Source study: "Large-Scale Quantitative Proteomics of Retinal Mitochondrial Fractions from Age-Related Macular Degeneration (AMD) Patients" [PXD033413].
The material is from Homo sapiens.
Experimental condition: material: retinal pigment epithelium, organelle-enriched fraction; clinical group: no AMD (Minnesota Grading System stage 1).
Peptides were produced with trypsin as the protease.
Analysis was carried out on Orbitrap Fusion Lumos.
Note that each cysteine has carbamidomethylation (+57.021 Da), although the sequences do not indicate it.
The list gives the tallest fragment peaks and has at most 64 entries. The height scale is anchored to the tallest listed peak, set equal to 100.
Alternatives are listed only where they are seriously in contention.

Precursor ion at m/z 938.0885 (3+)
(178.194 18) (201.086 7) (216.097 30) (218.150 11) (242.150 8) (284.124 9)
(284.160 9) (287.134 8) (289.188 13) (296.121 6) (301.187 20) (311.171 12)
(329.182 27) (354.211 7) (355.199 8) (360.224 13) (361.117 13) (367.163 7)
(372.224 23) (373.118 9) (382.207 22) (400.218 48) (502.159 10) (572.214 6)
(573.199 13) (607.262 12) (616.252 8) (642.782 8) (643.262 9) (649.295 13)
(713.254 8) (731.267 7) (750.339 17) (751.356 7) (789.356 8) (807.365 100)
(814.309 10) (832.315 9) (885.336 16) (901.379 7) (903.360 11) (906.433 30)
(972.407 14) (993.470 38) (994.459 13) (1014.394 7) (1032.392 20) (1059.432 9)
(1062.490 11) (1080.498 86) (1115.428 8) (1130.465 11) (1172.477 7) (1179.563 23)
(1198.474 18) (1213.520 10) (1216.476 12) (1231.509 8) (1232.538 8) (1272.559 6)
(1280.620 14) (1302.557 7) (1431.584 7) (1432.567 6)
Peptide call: no peptide assigned